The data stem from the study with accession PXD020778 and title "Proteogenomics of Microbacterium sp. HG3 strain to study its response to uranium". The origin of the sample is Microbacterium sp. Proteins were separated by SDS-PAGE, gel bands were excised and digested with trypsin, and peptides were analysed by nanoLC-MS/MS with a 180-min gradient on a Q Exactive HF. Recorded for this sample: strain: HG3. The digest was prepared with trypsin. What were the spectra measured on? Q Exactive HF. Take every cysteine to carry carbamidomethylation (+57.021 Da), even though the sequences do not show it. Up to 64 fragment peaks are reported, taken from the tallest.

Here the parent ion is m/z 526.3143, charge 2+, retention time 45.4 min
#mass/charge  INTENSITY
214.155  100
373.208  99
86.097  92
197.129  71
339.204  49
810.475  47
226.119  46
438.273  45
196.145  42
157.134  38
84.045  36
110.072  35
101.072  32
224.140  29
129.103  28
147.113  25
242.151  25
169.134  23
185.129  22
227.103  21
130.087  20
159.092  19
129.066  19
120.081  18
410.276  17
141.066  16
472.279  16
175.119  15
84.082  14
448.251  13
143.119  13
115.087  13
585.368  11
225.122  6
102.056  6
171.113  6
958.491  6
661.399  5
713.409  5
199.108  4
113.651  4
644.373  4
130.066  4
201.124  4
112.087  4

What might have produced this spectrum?
QLPQLVPEK
Conf.: fairly high, 90%

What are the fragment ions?
| m/z | ion |
|---|---|
| 147.113 | y1 |
| 373.208 | y3 |
| 472.279 | y4 |
| 585.368 | y5 |
| 810.475 | y7 |
| 242.151 | b2 |
| 339.204 | b3 |
| 129.103 | y1-H2O |
| 130.087 | y1-NH3 |
| 224.140 | b2-H2O |
| 225.122 | b2-NH3 |
| 661.399 | b6-H2O |
| 101.072 | a1 |
| 214.155 | a2 |
| 169.134 | int(VP-CO) |
| 197.129 | int(VP) |
| 199.108 | int(PE-CO) |
| 226.119 | int(PQ) |
| 227.103 | int(PE) |
| 438.273 | int(PQLV) |
| 84.045 | imm E-H2O |
| 84.082 | imm K-NH3 |
| 86.097 | imm L/I |
| 102.056 | imm E |

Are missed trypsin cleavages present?
No missed cleavages.